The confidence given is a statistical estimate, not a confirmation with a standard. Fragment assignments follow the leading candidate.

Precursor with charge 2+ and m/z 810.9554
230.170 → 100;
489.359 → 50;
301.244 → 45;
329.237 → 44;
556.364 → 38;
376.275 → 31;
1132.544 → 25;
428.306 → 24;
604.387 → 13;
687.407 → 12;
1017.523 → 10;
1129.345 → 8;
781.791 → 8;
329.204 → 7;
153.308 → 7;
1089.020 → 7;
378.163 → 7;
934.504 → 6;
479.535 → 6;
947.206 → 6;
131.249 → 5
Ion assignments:
whole tag	230.170
a1	301.244
b1	329.237
y1	376.275
b2	428.306
y2	489.359
b3	556.364
y3	604.387
b4	687.407
y6	934.504
b7	1017.523
b8	1132.544
Matches:
1. [TMT6plex]-VVQMTNDDIK[TMT6plex]: 99%
PTMs: a TMT 6/10/11-plex tag on the N-terminus and a TMT 6/10/11-plex tag on K10
Chemical formula: C64[13C]8H123N15[15N]2O22S
Precursor mass error: +0.3 ppm
Cleavages seen: 7 of 9
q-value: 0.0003
Taxon: Homo sapiens
Precursor neutral mass: 1619.896 Da
Order not shown by the fragments: T5-D7

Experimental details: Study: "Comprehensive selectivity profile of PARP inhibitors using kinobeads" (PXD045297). Biological source: Homo sapiens. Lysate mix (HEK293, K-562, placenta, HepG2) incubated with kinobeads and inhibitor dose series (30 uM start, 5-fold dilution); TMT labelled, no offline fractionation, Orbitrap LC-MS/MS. Sample details: material: lysate mix of HEK293, K-562, HepG2 cells and placenta; method: kinobeads pull-down, TMT labelled. The protein sample was treated with trypsin for digestion.